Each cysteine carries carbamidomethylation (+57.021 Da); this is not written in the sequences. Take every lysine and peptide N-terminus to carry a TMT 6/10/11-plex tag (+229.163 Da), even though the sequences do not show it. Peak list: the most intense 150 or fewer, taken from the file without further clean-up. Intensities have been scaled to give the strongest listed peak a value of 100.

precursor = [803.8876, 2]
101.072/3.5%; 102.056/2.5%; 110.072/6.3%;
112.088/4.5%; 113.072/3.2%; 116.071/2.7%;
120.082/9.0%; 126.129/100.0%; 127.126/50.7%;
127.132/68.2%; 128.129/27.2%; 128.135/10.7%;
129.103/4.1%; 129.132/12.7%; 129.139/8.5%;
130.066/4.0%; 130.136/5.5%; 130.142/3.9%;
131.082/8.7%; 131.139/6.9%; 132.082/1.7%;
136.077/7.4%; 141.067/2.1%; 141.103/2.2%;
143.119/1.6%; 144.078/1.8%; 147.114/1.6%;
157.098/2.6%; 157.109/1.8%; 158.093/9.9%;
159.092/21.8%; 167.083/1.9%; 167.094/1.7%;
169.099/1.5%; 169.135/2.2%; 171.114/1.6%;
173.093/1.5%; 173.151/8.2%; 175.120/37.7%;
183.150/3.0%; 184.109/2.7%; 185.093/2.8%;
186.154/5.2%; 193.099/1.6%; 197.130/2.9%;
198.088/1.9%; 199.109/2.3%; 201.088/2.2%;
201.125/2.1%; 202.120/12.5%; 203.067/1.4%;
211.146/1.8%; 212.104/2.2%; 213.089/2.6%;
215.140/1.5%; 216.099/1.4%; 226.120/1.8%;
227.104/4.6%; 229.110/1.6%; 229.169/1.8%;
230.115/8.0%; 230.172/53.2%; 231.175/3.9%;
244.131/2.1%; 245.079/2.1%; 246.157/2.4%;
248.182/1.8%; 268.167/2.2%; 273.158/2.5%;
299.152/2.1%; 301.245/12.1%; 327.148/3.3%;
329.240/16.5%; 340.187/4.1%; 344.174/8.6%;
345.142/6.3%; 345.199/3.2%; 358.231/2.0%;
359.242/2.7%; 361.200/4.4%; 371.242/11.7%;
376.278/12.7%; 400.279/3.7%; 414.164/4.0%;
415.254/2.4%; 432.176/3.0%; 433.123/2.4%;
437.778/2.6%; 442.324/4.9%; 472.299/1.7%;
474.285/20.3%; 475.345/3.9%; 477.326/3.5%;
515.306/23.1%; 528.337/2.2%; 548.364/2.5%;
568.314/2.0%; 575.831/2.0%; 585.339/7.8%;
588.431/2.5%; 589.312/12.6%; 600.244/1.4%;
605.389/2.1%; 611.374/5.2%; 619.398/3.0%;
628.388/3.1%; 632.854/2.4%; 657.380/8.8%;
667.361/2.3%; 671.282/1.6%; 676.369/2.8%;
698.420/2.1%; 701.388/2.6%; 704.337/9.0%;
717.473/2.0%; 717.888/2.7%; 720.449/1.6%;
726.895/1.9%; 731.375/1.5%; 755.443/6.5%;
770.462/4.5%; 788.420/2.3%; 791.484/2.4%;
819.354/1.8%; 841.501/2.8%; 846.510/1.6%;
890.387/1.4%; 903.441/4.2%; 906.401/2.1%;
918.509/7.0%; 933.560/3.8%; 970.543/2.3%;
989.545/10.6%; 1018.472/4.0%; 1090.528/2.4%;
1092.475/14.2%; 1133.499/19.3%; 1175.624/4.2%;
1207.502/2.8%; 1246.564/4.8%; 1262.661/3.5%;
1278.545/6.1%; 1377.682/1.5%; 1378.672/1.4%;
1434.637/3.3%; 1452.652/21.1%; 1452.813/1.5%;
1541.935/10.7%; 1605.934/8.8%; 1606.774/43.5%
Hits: {"VADWSDDDIWR": "99%"}
Modifications: only the fixed ones | Molecular formula: C69[13C]4H104N17[15N]O23 | Calculated monoisotopic mass: 1605.7626 Da | Mass error: -1.2 ppm | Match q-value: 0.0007 | Protein's organism: Cupriavidus necator | Observed mass: 1605.761 Da | Peptide ends: one end was not made by the enzyme
Fragment matches: 126.129 (reporter), 127.132 (reporter), 230.172 (whole tag), 127.126 (reporter), 1606.774 (precursor), 175.120 (y1), 128.129 (reporter), 515.306 (b3), 159.092 (imm. W), 474.285 (y3), 1133.499 (b8), 329.240 (b1), 1092.475 (y8), 129.132 (reporter), 589.312 (y4), 301.245 (a1), 128.135 (reporter), 158.093 (y1-NH3), 704.337 (y5), 344.174 (y2-NH3), 129.139 (reporter), 131.139 (reporter), 1278.545 (y10), 130.136 (reporter), 112.088 (imm. R-NH3), 361.200 (y2), 903.441 (b6), 1018.472 (b7), 231.175 (whole tag iso1), 130.142 (reporter), 400.279 (b2), 1207.502 (y9), 701.388 (b4), 433.123 (internal-SDDD), 788.420 (b5), 906.401 (y7), 157.109 (y1-H2O)

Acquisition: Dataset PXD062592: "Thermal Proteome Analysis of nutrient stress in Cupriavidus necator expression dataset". In terms of species, the sample is from Cupriavidus necator H16. Experimental condition: strain: H16; material: cells. Cleavage enzyme: trypsin. The spectra were recorded on Q Exactive. Note that fragments of known charge are reported as if singly charged.